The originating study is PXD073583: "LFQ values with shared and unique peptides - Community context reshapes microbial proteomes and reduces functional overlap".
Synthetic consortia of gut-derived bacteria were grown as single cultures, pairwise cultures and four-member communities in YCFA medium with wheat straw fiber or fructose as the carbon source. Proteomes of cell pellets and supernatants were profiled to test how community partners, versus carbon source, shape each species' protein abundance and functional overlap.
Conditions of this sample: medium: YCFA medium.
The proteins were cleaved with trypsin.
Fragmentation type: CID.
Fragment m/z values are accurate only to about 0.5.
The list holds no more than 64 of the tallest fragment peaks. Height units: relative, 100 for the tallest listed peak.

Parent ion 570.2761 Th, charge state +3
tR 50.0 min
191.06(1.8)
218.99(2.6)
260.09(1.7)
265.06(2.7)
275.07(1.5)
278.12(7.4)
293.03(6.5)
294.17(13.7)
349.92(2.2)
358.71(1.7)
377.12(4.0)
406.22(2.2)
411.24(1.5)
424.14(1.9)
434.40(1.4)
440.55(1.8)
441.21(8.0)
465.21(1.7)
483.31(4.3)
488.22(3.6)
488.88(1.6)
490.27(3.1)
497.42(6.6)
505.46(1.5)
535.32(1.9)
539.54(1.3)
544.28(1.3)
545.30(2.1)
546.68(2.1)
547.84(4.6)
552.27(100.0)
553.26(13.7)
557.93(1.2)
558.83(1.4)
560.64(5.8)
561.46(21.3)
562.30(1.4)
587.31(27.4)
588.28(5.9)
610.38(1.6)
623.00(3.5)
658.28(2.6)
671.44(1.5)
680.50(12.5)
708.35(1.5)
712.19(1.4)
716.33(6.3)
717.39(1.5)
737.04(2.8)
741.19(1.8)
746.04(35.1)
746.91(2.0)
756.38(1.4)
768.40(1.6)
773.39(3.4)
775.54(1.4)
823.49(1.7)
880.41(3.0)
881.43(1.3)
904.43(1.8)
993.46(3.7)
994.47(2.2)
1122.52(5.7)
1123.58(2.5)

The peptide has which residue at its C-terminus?
That is arginine (R).

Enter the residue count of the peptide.
A total of 15 residues.

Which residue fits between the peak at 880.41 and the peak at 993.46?
Gap: 113.05 | Match: leucine or isoleucine (L/I) | Residue mass: 113.08

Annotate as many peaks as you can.
377.12: y(3)
490.27: y(4)
587.31: y(5)
294.17: y(5)++
716.33: y(6)
623.00: y(11)++
680.50: y(12)++
746.04: y(13)++
218.99: b(2)
880.41: b(8)
993.46: b(9)
497.42: b(9)++
1122.52: b(10)
561.46: b(10)++
406.22: y(7)-H2O++
737.04: y(13)-H2O++
488.22: b(9)-H2O++
588.28: y(5) 13C
717.39: y(6) 13C
881.43: b(8) 13C
994.47: b(9) 13C
1123.58: b(10) 13C

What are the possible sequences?
AFMDGKETIEPLSDR, 99%

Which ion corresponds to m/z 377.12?
That's y(3) at m/z 377.12, in other words the last 3 residues (SDR), charge 1+.

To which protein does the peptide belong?
DNA-directed RNA polymerase subunit beta' (rpoC, A0A1M5ZRN0, Butyrivibrio fibrisolvens), residues 831 to 845.

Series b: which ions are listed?
b2, b8, b9 and b10.